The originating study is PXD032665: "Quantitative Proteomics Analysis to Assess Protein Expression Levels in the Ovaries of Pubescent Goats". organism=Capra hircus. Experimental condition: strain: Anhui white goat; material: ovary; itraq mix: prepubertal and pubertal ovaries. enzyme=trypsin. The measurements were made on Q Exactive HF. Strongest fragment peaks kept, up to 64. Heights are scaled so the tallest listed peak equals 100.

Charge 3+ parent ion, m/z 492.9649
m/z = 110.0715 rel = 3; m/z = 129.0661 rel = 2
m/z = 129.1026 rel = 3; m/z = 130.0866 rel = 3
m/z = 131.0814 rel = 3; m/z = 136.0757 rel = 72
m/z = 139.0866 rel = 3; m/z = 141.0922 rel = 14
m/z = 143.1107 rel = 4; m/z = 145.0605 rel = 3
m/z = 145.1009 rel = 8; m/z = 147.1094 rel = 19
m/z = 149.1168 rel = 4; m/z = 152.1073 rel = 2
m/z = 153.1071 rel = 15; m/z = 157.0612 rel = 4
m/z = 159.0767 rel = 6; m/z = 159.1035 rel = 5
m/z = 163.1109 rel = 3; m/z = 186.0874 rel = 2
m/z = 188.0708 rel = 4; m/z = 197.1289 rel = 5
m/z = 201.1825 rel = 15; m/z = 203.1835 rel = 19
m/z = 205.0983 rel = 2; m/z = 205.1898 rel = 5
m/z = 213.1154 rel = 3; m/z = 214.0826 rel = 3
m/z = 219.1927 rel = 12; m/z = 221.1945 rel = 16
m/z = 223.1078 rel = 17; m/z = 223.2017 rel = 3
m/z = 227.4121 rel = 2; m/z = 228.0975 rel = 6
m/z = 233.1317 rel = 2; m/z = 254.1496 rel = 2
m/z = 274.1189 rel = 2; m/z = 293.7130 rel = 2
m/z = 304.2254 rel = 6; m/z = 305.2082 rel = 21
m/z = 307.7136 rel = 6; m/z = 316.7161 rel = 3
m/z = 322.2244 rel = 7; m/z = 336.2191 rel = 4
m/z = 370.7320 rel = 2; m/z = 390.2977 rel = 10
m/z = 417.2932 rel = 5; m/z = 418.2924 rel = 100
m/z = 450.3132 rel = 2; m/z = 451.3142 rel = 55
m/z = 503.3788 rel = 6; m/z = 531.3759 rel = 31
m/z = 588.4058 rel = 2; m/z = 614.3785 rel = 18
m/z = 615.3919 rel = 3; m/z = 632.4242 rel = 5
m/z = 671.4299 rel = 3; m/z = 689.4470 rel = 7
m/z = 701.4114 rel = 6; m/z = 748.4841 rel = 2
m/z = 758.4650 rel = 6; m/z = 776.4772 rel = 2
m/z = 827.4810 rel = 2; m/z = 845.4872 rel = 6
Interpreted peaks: 131.0814 -> int(TG-CO), 136.0757 -> imm Y, 145.0605 -> int(GS), 159.0767 -> int(TG), 305.2082 -> cleaved tag, 390.2977 -> a1, 418.2924 -> b1, 451.3142 -> y1, 503.3788 -> a2, 531.3759 -> b2, 614.3785 -> y2, 632.4242 -> b3, 671.4299 -> b4-H2O, 689.4470 -> b4, 701.4114 -> y3, 748.4841 -> a5, 758.4650 -> b5-H2O, 776.4772 -> b5, 845.4872 -> b6-H2O
Putative IDs:
1) [iTRAQ8plex]-LLTGSSYK[iTRAQ8plex] - high
Backbone bonds with an ion: 7 of 7; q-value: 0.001; Observed mass: 1475.873 Da; Order not fixed by the main ion series: none